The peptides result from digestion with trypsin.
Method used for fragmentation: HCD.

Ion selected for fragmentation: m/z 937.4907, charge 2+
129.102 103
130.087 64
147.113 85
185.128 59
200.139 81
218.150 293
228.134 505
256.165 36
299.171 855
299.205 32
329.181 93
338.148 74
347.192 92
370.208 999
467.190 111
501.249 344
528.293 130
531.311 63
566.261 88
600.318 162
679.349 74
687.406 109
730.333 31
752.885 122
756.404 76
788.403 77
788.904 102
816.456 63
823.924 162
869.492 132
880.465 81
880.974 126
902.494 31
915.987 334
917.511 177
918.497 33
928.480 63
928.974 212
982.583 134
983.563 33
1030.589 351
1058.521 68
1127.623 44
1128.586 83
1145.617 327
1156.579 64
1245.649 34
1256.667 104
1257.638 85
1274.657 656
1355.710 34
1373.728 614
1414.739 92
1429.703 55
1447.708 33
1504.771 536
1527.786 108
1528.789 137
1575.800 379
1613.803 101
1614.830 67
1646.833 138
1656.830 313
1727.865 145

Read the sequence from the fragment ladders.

The precursor's neutral mass is 1872.967 Da, given m/z 937.4907 and charge 2+.

y ladder, starting at 19.018 for water plus a proton, read from the C-terminus:
y1 147.113: +128.095 = K
y2 218.150: +71.037 = A
y3 347.192: +129.042 = E
y5 531.311: +184.119 = a gap consistent with A + L/I
y7 816.456: +285.145 = a gap consistent with E + R, or V + W
y8 917.511: +101.055 = T
y9 1030.589: +113.078 = L/I
y10 1145.617: +115.028 = D
y11 1274.657: +129.040 = E
y12 1373.728: +99.071 = V
y13 1504.771: +131.043 = M
y14 1575.800: +71.029 = A
y15 1646.833: +71.033 = A
MH+ - last y ion: 227.14 = a gap consistent with A + R, or L/I + N, or Q + V

b series, reading in from the N-terminus, initial value a proton (1.007):
b2 228.134: +227.127 = a gap consistent with A + R, or L/I + N, or Q + V
b3 299.171: +71.037 = A
b4 370.208: +71.037 = A
b5 501.249: +131.041 = M
b6 600.318: +99.069 = V
b(n) 1058.521: +458.203 = an open gap
b(n) 1527.786: +469.265 = an open gap
b(n) 1656.830: +129.044 = E
b(n) 1727.865: +71.035 = A
MH+ minus water minus the last b ion: 128.10 = K

Sequence with mass gaps: <gap 227.127>AAMVEDLT<gap 285.145><gap 184.119>EAK. Leu and Ile weigh the same, so both are written L.

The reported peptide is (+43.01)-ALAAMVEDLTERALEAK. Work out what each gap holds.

The gap of 227.127 is (+43.01)-AL, calculated 227.127.
The gap of 285.145 is ER, calculated 285.144.
The gap of 184.119 is AL, calculated 184.121.
Total: 1872.962 Da calculated, 1872.967 Da from the precursor.

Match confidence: confident
Annotated peaks: y1-H2O = 129.102 | y1-NH3 = 130.087 | y1 = 147.113 | internal-LA = 185.128 | a2 = 200.139 | y2 = 218.150 | b2 = 228.134 | internal-LAA = 256.165 | b3 = 299.171 | y3-H2O = 329.181 | y3 = 347.192 | b4 = 370.208 | b5 = 501.249 | y5 = 531.311 | b6 = 600.318 | y13²⁺ = 752.885 | y14²⁺ = 788.403 | y14²⁺ iso1 = 788.904 | y7 = 816.456 | y15²⁺ = 823.924 | y16²⁺ = 880.465 | y16²⁺ iso1 = 880.974 | y8 = 917.511 | prec-H2O²⁺ = 928.480 | prec-NH3²⁺ = 928.974 | y9 = 1030.589 | b10 = 1058.521 | y10-NH3 = 1128.586 | y10 = 1145.617 | y11-NH3 = 1257.638 | y11 = 1274.657 | y12-H2O = 1355.710 | y12 = 1373.728 | y13 = 1504.771 | b14 = 1527.786 | b14 iso1 = 1528.789 | y14 = 1575.800 | y15 = 1646.833 | b15 = 1656.830 | b16 = 1727.865